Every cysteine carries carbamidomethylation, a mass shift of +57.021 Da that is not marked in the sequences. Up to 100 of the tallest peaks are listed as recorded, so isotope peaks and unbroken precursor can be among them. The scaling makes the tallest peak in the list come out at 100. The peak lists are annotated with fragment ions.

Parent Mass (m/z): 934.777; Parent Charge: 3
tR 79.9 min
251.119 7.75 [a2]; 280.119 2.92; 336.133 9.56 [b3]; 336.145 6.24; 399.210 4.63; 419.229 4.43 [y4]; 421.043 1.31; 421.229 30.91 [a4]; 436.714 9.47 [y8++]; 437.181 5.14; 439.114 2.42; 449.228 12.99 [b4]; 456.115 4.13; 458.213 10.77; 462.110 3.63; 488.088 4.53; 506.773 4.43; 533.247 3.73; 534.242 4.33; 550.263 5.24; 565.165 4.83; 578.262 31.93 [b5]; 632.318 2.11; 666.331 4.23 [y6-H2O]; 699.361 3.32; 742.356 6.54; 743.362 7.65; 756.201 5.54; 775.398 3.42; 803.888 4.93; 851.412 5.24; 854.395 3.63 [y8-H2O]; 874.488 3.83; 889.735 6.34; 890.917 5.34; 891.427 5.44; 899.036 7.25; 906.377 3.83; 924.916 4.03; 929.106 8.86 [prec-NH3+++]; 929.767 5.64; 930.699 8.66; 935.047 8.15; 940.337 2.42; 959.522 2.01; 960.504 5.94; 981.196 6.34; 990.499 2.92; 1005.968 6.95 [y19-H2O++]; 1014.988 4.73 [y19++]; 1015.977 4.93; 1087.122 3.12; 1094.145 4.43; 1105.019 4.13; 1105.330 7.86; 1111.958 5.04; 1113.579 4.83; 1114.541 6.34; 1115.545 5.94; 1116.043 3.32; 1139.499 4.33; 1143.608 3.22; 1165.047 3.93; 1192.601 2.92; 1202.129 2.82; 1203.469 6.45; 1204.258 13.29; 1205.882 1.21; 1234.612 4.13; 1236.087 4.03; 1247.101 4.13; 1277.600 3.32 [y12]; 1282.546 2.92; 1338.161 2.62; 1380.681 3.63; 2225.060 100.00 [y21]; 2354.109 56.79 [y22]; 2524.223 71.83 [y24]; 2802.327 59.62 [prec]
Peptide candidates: {"MFGIEPVIAMVSYSNFGSSTHQNASK": "good, 90%"}
Mods: none; Intensity explained: 59%; Backbone bonds with an ion: 8 of 25; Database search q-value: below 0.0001; Organism: Flavobacterium johnsoniae; Neutral mass: 2801.309 Da; Order not shown by the fragments: M1-F2, P6-V7, I8-S14, N15-S18, S19-Q22, N23-K26

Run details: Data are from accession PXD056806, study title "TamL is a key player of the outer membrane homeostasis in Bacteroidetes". In terms of species, the sample is from Flavobacterium johnsoniae. The study asks what the TamA-like lipoprotein TamL does in the Bacteroidota Flavobacterium johnsoniae, using an IPTG-controlled TamL depletion strain. Cells were grown with IPTG (TamL expressed) or without it (TamL depleted), and outer membrane fractions and outer membrane vesicles were compared by label-free proteomics, with lipidomics and pull-downs as further analyses. Experimental condition: medium: CYE medium. Proteolysis was carried out with trypsin. Spectra were acquired on timsTOF Pro.